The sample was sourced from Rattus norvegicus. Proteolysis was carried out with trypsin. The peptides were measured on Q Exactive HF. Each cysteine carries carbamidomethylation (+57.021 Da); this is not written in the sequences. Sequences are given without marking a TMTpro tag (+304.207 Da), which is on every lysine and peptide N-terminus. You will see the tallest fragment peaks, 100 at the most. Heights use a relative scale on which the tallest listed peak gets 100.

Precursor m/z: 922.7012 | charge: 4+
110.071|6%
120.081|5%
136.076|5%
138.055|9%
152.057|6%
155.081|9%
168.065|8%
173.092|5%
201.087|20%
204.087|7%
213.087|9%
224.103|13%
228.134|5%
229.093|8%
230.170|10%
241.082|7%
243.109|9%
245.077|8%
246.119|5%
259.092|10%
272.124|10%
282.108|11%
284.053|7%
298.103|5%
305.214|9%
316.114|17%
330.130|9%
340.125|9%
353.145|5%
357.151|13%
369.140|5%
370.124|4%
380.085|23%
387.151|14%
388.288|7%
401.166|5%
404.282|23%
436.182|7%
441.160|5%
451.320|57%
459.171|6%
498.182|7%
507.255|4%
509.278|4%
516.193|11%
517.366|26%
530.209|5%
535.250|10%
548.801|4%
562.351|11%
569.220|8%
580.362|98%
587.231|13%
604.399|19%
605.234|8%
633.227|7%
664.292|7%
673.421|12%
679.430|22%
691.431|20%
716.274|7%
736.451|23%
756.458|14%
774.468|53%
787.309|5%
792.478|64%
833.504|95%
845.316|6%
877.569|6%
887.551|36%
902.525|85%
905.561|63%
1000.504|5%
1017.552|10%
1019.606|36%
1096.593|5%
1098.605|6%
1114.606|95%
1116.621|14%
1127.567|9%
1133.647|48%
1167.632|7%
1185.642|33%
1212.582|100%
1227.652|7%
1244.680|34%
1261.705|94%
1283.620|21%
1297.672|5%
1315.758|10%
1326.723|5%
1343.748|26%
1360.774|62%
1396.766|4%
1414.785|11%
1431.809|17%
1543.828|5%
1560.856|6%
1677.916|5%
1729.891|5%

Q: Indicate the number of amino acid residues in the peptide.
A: Residue count: 29.

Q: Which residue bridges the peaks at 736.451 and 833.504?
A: That is a gap of 97.053, so it matches proline (P) (residue mass 97.053).

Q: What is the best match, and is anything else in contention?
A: VLSSTINNQVAEADEAAEEEAPDS(+79.97)PGVEK - confident

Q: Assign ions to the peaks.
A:
* 451.320 = y1
* 580.362 = y2
* 679.430 = y3
* 736.451 = y4
* 833.504 = y5
* 1000.504 = y6
* 1212.582 = y8
* 1283.620 = y9
* 404.282 = b1
* 517.366 = b2
* 604.399 = b3
* 691.431 = b4
* 792.478 = b5
* 905.561 = b6
* 1019.606 = b7
* 1133.647 = b8
* 1261.705 = b9
* 1360.774 = b10
* 1431.809 = b11
* 1560.856 = b12
* 562.351 = y2-H2O
* 902.525 = y6-H3PO4
* 1017.552 = y7-H3PO4
* 509.278 = y7-H3PO4++
* 1114.606 = y8-H3PO4
* 1185.642 = y9-H3PO4
* 673.421 = b4-H2O
* 774.468 = b5-H2O
* 887.551 = b6-H2O
* 1116.621 = b8-NH3
* 1244.680 = b9-NH3
* 1343.748 = b10-NH3
* 1414.785 = b11-NH3
* 1543.828 = b12-NH3
* 1729.891 = b14-NH3
* 877.569 = a6
* 155.081 = int(PG)
* 173.092 = int(AE-CO)
* 201.087 = int(AE)
* 213.087 = int(PD)
* 228.134 = int(IN)
* 229.093 = int(NN)
* 241.082 = int(EE-H2O)
* 243.109 = int(NQ)
* 245.077 = int(DE)
* 259.092 = int(EE)
* 272.124 = int(AEA)
* 298.103 = int(EAD-H2O)
* 316.114 = int(EAD)
* 330.130 = int(AEE)
* 357.151 = int(NNQ)
* 380.085 = int(PDS(+79.97))
* 387.151 = int(AEAD)
* 401.166 = int(EAAE)
* 459.171 = int(AEEE)
* 633.227 = int(PDS(+79.97)PGV)
* 305.214 = intact tag

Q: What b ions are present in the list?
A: b1, b2, b3, b4, b5, b6, b7, b8, b9, b10, b11 and b12.

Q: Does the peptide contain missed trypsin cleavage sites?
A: There are none.

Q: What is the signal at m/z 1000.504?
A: m/z 1000.504 is identified as y6, representing the last 6 residues (SPGVEK), charge 1+.